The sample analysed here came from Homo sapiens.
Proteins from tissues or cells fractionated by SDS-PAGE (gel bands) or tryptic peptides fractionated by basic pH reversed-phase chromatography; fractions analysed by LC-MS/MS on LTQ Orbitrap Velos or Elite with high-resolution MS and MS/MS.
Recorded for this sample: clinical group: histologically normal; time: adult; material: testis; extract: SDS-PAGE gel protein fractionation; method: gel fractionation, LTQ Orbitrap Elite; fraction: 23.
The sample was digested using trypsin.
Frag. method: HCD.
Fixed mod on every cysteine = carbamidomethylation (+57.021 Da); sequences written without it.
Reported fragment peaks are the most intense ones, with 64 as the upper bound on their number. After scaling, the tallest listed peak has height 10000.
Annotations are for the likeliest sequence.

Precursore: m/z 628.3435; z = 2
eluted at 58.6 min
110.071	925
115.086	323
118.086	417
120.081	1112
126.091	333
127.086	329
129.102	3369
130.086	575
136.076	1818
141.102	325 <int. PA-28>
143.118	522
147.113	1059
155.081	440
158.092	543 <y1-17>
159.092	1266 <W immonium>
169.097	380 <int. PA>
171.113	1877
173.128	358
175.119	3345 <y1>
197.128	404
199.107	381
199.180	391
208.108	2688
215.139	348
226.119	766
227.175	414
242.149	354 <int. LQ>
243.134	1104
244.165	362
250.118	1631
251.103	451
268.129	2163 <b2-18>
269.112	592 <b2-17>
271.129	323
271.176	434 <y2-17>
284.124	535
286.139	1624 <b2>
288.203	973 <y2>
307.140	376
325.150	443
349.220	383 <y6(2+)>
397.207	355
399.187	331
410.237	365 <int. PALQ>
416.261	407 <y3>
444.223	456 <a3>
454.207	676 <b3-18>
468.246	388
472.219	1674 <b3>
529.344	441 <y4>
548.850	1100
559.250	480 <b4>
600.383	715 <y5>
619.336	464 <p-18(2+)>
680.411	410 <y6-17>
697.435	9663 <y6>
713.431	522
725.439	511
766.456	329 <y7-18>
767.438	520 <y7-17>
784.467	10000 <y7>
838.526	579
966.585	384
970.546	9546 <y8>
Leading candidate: (ac)-DKWSPALQIR (prob. 0.99)
Formula: C57H90N16O16
Precursor mass error: +0.3 ppm